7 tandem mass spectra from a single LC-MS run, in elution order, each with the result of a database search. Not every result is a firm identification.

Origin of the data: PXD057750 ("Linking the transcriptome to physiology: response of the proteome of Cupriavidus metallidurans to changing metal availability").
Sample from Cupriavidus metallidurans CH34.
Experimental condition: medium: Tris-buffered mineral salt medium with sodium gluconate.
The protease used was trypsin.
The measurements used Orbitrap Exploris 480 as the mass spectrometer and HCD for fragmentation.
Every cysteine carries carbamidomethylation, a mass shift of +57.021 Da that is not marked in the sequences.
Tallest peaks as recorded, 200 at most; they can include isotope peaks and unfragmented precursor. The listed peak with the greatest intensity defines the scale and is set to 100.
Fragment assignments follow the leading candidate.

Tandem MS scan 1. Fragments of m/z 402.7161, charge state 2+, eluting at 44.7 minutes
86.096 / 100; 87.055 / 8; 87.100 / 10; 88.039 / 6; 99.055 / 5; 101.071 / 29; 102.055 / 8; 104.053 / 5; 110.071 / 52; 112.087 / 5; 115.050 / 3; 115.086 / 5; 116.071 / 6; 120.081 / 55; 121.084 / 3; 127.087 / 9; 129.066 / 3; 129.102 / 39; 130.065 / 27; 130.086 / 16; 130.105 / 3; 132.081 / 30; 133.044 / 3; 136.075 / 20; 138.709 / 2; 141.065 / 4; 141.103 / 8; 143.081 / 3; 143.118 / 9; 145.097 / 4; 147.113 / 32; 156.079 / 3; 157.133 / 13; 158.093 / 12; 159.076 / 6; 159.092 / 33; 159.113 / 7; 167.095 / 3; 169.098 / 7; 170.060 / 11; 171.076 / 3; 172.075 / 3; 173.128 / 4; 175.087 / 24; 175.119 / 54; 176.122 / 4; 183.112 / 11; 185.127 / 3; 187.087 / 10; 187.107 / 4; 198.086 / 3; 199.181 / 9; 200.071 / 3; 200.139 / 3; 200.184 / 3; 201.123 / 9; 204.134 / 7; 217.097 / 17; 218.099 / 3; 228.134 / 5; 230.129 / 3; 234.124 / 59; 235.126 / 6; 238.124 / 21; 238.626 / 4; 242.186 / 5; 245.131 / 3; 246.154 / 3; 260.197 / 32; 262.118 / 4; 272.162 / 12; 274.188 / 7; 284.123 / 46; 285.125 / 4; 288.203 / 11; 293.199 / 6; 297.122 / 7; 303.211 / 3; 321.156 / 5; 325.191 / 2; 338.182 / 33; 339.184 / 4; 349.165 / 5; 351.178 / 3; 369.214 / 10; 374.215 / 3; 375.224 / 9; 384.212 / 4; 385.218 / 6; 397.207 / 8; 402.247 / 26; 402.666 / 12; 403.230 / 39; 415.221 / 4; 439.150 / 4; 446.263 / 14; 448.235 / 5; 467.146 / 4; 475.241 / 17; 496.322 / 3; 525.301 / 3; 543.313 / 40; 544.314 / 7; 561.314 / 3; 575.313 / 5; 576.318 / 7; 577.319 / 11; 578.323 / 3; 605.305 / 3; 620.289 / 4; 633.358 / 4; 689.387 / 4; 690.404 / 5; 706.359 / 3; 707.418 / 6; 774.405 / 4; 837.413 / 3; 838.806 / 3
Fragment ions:
y1	147.113
y2	260.197
y3	375.224
y4	446.263
y5	543.313
y5(2+)	272.162
b2	262.118
y1-H2O	129.102
y1-NH3	130.086
y2-H2O	242.186
y5-H2O	525.301
a1	87.055
a2	234.124
int PAD	284.123
int PADL	397.207
imm. L/I	86.096
imm. D	88.039
imm. F	120.081
imm. L/I isotope	87.100
imm. F isotope	121.084
y1-H2O isotope	130.105
a2 isotope	235.126
int PAD isotope	285.125
y5 isotope	544.314
Likeliest peptide: NFPADLK
Confidence: 0.85
Alternatives: none
Modified residues: none; Intensity explained: 38%; Species: Cupriavidus metallidurans

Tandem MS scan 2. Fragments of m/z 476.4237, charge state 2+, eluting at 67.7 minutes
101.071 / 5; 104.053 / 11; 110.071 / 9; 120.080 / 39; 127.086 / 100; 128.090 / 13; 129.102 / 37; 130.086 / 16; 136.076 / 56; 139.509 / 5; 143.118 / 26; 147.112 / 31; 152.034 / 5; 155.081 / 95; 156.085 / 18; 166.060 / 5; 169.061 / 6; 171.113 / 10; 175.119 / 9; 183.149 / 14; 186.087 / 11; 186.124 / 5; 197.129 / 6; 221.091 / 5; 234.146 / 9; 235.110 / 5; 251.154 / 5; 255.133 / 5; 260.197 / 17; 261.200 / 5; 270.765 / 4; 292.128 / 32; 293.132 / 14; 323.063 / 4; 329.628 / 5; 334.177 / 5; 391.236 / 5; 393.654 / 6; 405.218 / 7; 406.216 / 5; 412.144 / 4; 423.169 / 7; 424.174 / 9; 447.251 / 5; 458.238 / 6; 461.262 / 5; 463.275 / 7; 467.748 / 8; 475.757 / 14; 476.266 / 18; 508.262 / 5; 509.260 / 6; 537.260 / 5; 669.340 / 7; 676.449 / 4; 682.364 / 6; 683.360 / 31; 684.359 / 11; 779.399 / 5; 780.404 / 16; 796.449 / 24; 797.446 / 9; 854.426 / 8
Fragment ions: no ion series assigned
Likeliest peptide: unidentified

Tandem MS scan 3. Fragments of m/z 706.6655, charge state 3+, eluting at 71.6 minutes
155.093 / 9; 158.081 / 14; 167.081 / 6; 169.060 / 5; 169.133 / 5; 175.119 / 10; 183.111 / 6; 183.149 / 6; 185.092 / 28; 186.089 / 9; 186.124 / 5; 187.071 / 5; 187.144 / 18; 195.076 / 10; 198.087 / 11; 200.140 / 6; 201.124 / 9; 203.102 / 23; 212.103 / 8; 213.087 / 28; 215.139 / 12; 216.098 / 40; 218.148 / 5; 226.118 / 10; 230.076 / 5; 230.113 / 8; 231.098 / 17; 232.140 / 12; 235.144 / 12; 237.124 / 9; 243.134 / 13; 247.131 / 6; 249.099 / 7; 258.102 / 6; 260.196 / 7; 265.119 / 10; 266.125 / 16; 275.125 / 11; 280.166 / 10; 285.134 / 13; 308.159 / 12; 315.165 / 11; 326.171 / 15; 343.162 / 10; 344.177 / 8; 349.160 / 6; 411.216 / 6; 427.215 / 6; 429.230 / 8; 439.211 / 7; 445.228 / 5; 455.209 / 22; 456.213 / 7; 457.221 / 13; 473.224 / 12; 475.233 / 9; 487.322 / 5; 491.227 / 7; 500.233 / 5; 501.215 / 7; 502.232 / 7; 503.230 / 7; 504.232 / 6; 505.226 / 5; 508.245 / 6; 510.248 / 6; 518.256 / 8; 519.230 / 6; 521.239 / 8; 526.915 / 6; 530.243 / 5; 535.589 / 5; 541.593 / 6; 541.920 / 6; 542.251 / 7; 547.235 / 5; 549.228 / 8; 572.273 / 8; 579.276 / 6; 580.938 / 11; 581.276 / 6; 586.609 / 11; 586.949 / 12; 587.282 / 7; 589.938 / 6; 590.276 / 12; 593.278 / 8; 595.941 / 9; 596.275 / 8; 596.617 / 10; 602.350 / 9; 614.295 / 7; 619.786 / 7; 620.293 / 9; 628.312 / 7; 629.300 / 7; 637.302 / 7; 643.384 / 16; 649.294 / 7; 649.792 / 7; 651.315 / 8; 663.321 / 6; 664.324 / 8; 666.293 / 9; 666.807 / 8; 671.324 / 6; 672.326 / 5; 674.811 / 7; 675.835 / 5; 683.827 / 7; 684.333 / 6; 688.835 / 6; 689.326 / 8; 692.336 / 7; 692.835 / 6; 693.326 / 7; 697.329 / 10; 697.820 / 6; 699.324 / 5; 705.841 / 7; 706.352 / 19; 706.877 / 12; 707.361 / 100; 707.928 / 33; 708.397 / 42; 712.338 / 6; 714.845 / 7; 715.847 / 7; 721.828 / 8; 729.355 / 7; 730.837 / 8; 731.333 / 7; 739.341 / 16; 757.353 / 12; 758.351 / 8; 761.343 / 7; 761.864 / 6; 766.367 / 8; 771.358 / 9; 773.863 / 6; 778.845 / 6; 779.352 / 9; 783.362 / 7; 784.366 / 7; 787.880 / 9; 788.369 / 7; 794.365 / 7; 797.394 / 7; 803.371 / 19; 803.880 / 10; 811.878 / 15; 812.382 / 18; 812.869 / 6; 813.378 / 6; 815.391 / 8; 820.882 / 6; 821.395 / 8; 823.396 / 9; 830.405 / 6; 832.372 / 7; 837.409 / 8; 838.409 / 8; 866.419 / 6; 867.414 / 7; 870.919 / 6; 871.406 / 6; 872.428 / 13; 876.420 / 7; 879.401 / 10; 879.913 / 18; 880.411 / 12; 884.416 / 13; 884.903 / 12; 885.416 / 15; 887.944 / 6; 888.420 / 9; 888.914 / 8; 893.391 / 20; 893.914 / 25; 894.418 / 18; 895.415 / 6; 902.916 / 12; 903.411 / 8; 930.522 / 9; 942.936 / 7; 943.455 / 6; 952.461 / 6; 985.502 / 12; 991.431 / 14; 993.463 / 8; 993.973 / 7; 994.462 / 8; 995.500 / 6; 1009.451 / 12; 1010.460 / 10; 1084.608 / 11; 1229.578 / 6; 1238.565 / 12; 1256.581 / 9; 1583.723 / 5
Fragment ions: no ion series assigned
Likeliest peptide: not identified

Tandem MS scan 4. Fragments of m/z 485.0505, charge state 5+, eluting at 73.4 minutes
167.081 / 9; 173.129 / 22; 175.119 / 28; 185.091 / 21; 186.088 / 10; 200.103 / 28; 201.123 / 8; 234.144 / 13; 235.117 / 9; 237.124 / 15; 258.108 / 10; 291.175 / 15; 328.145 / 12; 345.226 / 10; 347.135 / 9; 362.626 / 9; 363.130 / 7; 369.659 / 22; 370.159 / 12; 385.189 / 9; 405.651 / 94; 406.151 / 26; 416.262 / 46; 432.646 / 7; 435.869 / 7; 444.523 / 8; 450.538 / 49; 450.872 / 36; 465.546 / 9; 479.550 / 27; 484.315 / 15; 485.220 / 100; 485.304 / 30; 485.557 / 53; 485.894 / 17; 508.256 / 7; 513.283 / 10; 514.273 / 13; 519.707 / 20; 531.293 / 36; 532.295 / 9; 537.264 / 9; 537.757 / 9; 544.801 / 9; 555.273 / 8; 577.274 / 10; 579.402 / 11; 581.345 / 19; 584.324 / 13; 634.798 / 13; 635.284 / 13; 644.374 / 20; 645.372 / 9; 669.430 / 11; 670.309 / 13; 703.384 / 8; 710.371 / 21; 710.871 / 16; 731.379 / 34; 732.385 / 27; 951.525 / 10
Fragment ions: no ion series assigned
Likeliest peptide: none found

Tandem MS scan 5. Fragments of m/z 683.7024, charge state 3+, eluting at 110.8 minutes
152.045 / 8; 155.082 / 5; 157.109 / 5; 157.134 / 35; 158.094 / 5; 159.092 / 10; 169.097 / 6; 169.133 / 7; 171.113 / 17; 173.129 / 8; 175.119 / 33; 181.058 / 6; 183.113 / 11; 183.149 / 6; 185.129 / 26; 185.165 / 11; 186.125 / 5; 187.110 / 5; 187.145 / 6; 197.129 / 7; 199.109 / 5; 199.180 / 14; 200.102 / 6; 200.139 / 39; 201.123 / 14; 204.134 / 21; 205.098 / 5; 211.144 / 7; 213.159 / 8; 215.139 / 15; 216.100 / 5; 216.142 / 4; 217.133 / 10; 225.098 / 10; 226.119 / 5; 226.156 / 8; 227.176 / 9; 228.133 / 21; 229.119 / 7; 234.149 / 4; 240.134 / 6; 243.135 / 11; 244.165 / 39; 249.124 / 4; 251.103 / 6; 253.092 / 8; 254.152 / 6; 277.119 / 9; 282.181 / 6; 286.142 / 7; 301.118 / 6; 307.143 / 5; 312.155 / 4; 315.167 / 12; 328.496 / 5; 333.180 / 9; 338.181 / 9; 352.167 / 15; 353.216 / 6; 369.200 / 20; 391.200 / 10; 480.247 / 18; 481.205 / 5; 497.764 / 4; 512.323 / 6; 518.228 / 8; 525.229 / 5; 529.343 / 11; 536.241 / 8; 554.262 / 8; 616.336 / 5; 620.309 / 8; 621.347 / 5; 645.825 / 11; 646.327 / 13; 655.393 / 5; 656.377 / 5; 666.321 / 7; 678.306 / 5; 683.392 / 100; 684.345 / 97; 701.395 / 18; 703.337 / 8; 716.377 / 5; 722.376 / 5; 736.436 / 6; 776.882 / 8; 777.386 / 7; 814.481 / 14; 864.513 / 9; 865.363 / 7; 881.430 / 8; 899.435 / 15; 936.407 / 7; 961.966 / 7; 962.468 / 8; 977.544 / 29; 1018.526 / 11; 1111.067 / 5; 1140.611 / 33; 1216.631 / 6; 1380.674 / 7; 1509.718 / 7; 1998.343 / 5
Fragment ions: no ion series assigned
Likeliest peptide: unassigned

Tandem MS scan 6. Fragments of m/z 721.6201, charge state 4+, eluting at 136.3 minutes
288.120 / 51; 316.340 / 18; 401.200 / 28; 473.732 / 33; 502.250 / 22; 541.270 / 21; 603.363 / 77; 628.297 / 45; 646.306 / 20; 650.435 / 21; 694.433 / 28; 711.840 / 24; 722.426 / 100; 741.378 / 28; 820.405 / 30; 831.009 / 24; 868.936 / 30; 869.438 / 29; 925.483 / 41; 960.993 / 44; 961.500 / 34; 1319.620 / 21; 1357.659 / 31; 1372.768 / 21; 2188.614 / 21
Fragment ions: no ion series assigned
Likeliest peptide: no confident match

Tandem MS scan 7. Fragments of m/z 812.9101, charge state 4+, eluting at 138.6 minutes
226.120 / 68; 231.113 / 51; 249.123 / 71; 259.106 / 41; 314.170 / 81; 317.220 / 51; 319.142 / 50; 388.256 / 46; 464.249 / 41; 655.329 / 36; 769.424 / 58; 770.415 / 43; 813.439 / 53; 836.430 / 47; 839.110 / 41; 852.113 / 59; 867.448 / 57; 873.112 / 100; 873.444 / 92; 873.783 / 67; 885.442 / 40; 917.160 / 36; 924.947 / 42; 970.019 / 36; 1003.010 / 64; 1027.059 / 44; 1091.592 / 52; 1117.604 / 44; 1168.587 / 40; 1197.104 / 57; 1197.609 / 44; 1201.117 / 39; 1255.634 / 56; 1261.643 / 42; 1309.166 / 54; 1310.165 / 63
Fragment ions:
y3	317.220
y4	388.256
y7	769.424
y11	1168.587
y12	1255.634
y24(2+)	1309.166
y24(3+)	873.112
b3	314.170
int PGA	226.120
int FGN	319.142
y24(3+) isotope	873.444
y24(3+) 2nd isotope	873.783
Likeliest peptide: LAEFGNPGAFELPRPM(ox)LHSGNLDFSFAGLK
Confidence: 0.60
Alternatives: none